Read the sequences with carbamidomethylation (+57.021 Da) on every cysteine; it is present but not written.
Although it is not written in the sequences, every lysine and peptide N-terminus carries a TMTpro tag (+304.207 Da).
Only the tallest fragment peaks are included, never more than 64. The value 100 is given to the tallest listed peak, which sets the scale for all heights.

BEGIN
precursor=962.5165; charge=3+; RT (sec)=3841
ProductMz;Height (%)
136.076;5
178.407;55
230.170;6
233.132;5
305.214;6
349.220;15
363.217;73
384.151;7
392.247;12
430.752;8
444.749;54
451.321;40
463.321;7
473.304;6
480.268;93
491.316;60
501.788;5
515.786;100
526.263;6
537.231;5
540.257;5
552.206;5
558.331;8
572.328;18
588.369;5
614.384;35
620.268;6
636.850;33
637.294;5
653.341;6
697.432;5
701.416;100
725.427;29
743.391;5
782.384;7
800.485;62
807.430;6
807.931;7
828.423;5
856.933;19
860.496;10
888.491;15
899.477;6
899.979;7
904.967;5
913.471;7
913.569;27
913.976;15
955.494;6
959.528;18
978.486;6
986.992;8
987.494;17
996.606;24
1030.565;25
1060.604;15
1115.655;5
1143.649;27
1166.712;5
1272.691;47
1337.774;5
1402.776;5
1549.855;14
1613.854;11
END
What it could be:
- SVPHYAAIEPDGNGLM[+15.9949]IVSYK | 99%
Elemental formula: C118[13C]14H207N27[15N]4O38S
Matched intensity: 87%
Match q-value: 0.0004
Protein match: NudC domain-containing protein 1 (NUDCD1, Q96RS6)
Residues: 230-250
Species: Homo sapiens
Peak assignments:
136.076,immonium Y
305.214,whole tag
363.217,b4++
384.151,int(PDGN)
392.247,b1
444.749,b5++
451.321,y1
463.321,a2
473.304,b2-H2O
480.268,b6++
491.316,b2
515.786,b7++
540.257,int(PHYAA)
572.328,b8++
588.369,b3
614.384,y2
636.850,b9++
653.341,int(PHYAAI)
697.432,a4
701.416,y3
725.427,b4
800.485,y4
807.430,y12++
807.931,y12++ iso1
828.423,b13++
856.933,b14++
860.496,a5
888.491,b5
904.967,b15-NH3++
913.471,b15++
913.569,y5
913.976,b15++ iso1
955.494,y15-NH3++
959.528,b6
978.486,b16-NH3++
986.992,b16++
987.494,b16++ iso1
996.606,y6-CH4SO
1030.565,b7
1060.604,y6
1115.655,a8
1143.649,b8
1166.712,y8-CH4SO
1272.691,b9
1337.774,y10-CH4SO
1549.855,y12-CH4SO
1613.854,y12

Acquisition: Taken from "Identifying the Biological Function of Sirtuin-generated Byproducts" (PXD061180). Sample organism: Homo sapiens. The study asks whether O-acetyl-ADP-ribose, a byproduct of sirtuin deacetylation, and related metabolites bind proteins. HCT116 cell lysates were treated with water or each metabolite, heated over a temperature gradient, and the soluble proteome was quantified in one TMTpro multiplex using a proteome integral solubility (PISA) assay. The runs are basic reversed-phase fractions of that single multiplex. Sample details: strain: HCT116; material: cell lysate; extract: soluble fraction after 48-58 °C heat gradient; multiplexed treatments: water control, O-acetyl-ADP-ribose, ADP-ribose, nicotinamide, NAD, AMP (1 mM each). The enzyme used for digestion was trypsin. Instrument: Orbitrap Fusion Lumos; fragmentation: HCD.